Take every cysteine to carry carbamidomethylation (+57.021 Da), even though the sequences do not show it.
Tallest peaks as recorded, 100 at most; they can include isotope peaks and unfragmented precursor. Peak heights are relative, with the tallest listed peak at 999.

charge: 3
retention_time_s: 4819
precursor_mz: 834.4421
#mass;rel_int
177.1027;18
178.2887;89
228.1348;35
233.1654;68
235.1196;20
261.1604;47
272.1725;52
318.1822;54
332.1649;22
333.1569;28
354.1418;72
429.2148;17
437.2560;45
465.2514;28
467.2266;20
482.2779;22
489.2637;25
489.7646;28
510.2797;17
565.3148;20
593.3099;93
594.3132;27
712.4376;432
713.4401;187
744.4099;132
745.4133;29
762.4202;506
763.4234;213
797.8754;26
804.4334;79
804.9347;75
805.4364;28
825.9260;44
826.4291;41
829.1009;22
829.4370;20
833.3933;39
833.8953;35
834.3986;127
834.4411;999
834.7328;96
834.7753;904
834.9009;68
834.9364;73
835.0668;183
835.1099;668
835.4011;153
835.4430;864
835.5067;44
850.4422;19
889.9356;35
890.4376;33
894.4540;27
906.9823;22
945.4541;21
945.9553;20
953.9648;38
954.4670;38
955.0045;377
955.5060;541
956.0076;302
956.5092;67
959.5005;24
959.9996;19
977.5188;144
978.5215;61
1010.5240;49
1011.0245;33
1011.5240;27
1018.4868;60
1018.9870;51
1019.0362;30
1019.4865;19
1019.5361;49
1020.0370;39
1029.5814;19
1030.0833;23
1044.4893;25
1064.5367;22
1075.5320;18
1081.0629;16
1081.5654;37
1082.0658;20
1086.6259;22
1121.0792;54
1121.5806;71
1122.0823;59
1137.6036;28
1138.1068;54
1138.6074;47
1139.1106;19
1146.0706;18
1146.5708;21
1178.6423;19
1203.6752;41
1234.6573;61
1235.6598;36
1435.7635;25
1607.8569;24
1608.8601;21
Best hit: FLGFQPGFPYLGSLPEQLHTPR
ID confidence: near certain
Molecular formula: C120H173N29O30
Calculated mass: 2500.2903 Da
Intensity explained: 48%
Species: Escherichia coli
Termini: one end was not made by the enzyme
What each peak is:
y2+	272.1725
y4+	510.2797
y8+	977.5188
y8++	489.2637
y11+	1234.6573
y14+	1607.8569
y14++	804.4334
y17++	955.0045
y18++	1019.0362
y20++	1121.0792
b2+	261.1604
b3+	318.1822
b4+	465.2514
b5+	593.3099
b8+	894.4540
y8-H2O+	959.5005
y18-NH3++	1010.5240
a2+	233.1654
a4+	437.2560
a5+	565.3148
precursor+++	834.4411
internal GFQ	333.1569
y8++ M+1	489.7646
b5+ M+1	594.3132
y14++ M+1	804.9347
y14++ M+2	805.4364
precursor+++ M+1	834.7753
y17++ M+1	955.5060
y17++ M+2	956.0076
y17++ M+3	956.5092
y8+ M+1	978.5215
y18-NH3++ M+1	1011.0245
y18-NH3++ M+2	1011.5240
y18++ M+1	1019.5361
y18++ M+2	1020.0370
y20++ M+1	1121.5806
y20++ M+2	1122.0823
y11+ M+1	1235.6598
y14+ M+1	1608.8601

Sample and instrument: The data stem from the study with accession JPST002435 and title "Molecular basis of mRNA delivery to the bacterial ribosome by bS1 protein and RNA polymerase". The sample derives from Escherichia coli. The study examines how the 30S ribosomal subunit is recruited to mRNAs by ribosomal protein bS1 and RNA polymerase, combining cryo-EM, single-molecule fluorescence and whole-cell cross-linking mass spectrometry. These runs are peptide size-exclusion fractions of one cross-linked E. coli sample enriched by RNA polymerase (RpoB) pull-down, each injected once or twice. The sample: fraction: peptide SEC fraction 7. Cleavage enzyme: trypsin. Mass spectrometer Orbitrap Fusion Lumos, fragmentation HCD.